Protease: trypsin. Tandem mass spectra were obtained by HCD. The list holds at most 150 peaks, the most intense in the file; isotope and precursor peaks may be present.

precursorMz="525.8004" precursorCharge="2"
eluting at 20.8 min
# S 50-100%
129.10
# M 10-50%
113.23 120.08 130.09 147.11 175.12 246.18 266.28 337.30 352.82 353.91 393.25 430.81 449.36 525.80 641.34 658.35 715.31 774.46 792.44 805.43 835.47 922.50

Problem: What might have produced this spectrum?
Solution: KSGTGNIFVK 99%

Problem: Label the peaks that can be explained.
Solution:
* 129.10 = y1-H2O
* 147.11 = y1
* 922.50 = y9
* 120.08 = immonium F
* 658.35 = b7
* 130.09 = y1-NH3
* 835.47 = y8
* 805.43 = b8
* 246.18 = y2
* 393.25 = y3

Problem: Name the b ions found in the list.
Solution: b7 and b8.

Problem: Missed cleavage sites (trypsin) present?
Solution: After K1; 1 in total.

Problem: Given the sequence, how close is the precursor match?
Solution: Error -0.7 ppm vs. calculated m/z 525.8007.